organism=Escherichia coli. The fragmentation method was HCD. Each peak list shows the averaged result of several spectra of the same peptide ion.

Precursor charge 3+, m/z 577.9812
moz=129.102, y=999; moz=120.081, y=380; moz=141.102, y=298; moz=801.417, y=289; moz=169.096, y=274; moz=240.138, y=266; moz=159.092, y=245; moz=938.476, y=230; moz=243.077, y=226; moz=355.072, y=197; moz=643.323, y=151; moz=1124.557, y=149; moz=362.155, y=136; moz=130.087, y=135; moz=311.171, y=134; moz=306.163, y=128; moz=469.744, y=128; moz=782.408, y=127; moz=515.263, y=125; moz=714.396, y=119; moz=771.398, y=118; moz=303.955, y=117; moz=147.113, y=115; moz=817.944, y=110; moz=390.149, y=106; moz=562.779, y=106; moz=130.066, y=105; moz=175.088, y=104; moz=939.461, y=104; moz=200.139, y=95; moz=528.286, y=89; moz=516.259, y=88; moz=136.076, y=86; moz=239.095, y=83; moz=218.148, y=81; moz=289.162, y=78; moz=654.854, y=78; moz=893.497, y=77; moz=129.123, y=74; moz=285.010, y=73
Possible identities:
- PAAAIAIWHSAKPENR - firm, 99%
Elemental formula: C78H122N24O21 | Bonds covered: 11 of 15 | From protein: PTS system glucose-specific EIICB component (ptsG, P69786) | Residues: 262-277 | Order taken from the database: A6-I7, A11-K12, P13-E14, N15-R16
Ion assignments:
moz=129.102, y=999, label=n/a; moz=120.081, y=380, label=n/a; moz=141.102, y=298, label=a2; moz=801.417, y=289, label=y7; moz=169.096, y=274, label=b2; moz=240.138, y=266, label=b3; moz=159.092, y=245, label=imm(W); moz=938.476, y=230, label=y8; moz=243.077, y=226, label=n/a; moz=355.072, y=197, label=n/a; moz=643.323, y=151, label=n/a; moz=1124.557, y=149, label=y9; moz=362.155, y=136, label=n/a; moz=130.087, y=135, label=n/a; moz=311.171, y=134, label=b4; moz=306.163, y=128, label=n/a; moz=469.744, y=128, label=y8²⁺; moz=782.408, y=127, label=y14²⁺; moz=515.263, y=125, label=y4; moz=714.396, y=119, label=y6; moz=771.398, y=118, label=n/a; moz=303.955, y=117, label=n/a; moz=147.113, y=115, label=n/a; moz=817.944, y=110, label=y15²⁺; moz=390.149, y=106, label=n/a; moz=562.779, y=106, label=y9²⁺; moz=130.066, y=105, label=n/a; moz=175.088, y=104, label=n/a; moz=939.461, y=104, label=n/a; moz=200.139, y=95, label=internal AK; moz=528.286, y=89, label=n/a; moz=516.259, y=88, label=y4+i; moz=136.076, y=86, label=n/a; moz=239.095, y=83, label=n/a; moz=218.148, y=81, label=n/a; moz=289.162, y=78, label=y2; moz=654.854, y=78, label=y11²⁺; moz=893.497, y=77, label=n/a; moz=129.123, y=74, label=n/a; moz=285.010, y=73, label=n/a